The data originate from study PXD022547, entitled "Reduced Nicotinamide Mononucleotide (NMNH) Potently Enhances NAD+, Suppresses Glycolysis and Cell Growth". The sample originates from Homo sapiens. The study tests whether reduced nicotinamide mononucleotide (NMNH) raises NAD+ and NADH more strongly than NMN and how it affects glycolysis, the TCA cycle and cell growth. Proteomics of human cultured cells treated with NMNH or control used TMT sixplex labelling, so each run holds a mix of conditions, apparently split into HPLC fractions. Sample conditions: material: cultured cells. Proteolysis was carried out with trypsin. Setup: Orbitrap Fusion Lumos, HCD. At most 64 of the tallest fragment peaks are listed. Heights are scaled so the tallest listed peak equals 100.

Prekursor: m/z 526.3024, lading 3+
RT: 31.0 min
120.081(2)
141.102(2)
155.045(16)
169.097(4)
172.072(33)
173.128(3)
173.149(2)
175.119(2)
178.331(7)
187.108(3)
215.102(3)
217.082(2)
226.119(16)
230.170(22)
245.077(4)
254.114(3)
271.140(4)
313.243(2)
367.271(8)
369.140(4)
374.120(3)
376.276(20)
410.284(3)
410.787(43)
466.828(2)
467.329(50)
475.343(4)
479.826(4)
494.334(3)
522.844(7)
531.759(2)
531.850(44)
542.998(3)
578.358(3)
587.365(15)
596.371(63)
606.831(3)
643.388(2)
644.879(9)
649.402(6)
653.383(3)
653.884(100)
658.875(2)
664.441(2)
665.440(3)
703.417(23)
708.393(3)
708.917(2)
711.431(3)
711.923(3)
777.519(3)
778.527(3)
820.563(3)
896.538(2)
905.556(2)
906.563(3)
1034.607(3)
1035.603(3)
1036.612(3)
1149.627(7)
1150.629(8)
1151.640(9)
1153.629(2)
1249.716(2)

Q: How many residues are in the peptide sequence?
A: 10 residues in total.

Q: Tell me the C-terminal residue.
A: Lysine, written K.

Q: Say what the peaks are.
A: 155.045 is b2-NH3, 172.072 is b2, 187.108 is int VD-CO, 215.102 is int VD, 217.082 is int DE-CO, 230.170 is intact tag, 245.077 is int DE, 254.114 is b3-NH3, 271.140 is b3, 367.271 is y2²⁺, 369.140 is b4-NH3, 374.120 is int DEE, 376.276 is y1, 410.787 is y3²⁺, 467.329 is y4²⁺, 522.844 is y5-H2O²⁺, 531.850 is y5²⁺, 587.365 is y6-H2O²⁺, 596.371 is y6²⁺, 644.879 is y7-H2O²⁺, 653.884 is y7²⁺, 703.417 is y8²⁺, 820.563 is y3

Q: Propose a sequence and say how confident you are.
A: GNVDEELSK[TMT6plex]K[TMT6plex] 99%

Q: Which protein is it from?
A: Protein phosphatase inhibitor 2 (PPP1R2, P41236), residues 34 to 43.

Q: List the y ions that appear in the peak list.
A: y1, y2, y3, y4, y5, y6, y7 and y8.